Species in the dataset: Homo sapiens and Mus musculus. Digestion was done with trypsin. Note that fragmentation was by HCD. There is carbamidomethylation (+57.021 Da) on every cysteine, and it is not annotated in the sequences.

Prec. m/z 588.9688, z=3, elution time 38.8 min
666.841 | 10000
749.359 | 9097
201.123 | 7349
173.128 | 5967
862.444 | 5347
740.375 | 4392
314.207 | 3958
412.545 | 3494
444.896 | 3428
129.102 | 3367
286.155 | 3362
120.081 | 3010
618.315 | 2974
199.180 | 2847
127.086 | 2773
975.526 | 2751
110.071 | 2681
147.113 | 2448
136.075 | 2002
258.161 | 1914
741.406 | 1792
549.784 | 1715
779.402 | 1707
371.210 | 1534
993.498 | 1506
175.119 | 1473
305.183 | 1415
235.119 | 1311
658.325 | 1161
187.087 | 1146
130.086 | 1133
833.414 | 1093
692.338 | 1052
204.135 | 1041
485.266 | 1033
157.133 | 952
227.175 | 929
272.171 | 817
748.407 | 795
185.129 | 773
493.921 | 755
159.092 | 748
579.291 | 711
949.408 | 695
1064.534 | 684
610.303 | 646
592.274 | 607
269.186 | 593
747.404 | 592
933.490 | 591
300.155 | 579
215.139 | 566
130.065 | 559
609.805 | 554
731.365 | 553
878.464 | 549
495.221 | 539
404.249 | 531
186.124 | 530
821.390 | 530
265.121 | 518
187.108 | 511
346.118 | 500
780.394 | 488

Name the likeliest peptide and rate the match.
VWFPHELDGQGARPR 99%

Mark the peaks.
  110.071 imm. H
  120.081 imm. F
  159.092 imm. W
  175.119 y1
  258.161 a2
  272.171 y2
  286.155 b2
  371.210 y7++
  444.896 y12+++
  485.266 y9++
  493.921 y13+++
  495.221 int. HELD
  549.784 y10++
  592.274 int. PHELD
  609.805 y11-NH3++
  610.303 y11-NH3++ M+1
  618.315 y11++
  658.325 y12-NH3++
  666.841 y12++
  731.365 y13-H2O++
  740.375 y13++
  741.406 y7
  833.414 y14++
Probably co-isolated: SLLIGCQVTGK (2+), giving y1 147.113, b2 201.123, y2 204.135, y3 305.183, b3 314.207, y4 404.249, y6 692.338, y7 749.359, y8 862.444, y9 975.526